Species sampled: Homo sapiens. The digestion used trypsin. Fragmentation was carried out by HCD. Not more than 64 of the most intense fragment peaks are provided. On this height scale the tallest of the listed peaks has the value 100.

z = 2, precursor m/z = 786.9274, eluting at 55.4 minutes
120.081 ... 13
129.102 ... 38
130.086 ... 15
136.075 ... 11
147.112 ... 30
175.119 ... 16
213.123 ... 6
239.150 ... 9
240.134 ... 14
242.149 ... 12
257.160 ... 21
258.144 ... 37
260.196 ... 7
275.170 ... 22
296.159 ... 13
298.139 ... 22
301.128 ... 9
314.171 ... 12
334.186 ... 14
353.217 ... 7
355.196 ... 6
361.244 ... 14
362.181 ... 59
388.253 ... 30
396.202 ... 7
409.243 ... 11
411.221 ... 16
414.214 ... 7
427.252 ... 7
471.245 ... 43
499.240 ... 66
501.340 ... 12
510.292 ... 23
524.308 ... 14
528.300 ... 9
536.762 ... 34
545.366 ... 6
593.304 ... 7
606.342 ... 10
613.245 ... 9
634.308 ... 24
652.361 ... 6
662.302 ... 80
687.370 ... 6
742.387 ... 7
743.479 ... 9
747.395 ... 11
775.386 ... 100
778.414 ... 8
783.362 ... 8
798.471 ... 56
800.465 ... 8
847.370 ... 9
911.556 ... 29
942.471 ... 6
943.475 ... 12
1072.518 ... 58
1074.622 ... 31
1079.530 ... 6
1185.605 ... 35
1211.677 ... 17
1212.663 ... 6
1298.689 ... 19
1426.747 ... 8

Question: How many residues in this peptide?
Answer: Residue count: 13.

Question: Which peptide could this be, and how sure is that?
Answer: [Gln->pyro-Glu]-QLHHYLPAEILQK, 99%

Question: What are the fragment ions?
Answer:
129.102  y1-H2O
130.086  y1-NH3
136.075  Y immonium
147.112  y1
242.149  int(LQ)
257.160  y2-H2O
258.144  y2-NH3
275.170  y2
296.159  int(AEI-H2O)
298.139  int(PAE)
301.128  int(HY)
314.171  int(AEI)
334.186  a3
362.181  b3
388.253  y3
411.221  int(LPAE)
414.214  int(HYL)
427.252  int(AEIL)
471.245  a4
499.240  b4
501.340  y4
524.308  int(PAEIL)
536.762  b9^2
593.304  b10^2
606.342  y10^2
634.308  a5
652.361  int(PAEILQ)
662.302  b5
747.395  a6
775.386  b6
778.414  precursor-NH3^2
798.471  y7
911.556  y8
943.475  b8
1072.518  b9
1074.622  y9
1185.605  b10
1211.677  y10
1298.689  b11
1426.747  b12

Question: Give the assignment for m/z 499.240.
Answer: The ion b4 gives the peak at m/z 499.240; it corresponds to the first 4 residues (QLHH), charge 1+.

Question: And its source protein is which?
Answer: Poly(A) polymerase gamma (PAPOLG, Q9BWT3), residues 491 to 503.

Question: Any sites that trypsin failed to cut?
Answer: No, none.

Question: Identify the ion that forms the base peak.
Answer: Peak at m/z 775.386, assigned b6: the first 6 residues (QLHHYL), charge 1+.